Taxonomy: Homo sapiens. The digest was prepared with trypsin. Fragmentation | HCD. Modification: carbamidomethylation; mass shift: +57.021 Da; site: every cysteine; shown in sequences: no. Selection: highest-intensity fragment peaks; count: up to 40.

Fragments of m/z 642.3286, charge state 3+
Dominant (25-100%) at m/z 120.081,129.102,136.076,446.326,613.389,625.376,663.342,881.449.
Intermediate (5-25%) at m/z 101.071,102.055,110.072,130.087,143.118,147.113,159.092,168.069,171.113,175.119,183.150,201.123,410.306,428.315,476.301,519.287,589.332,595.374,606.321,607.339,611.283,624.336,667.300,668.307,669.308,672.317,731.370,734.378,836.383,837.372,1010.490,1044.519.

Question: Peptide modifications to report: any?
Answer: None to report.

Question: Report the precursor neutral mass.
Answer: First m/z − 1.00728, then × 3: 1923.964 Da.

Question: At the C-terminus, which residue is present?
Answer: R (arginine).

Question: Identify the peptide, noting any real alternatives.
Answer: LGFADLNLAEFAGSGSTVR
Confidence: firm

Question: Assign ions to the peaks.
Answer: 175.119 [y1]; 519.287 [y5]; 606.321 [y6]; 663.342 [y7]; 734.378 [y8]; 881.449 [y9]; 1010.490 [y10]; 171.113 [b2]; 731.370 [b7]; 143.118 [a2]; 102.055 [immonium E]; 120.081 [immonium F]

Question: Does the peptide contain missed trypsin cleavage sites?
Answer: Zero missed sites.

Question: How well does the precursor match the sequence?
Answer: The m/z calculates to 642.3303, so the error is -2.6 ppm.

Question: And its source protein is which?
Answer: Early estrogen-induced gene 1 protein (EEIG1, Q5T9C2), residues 100 to 118.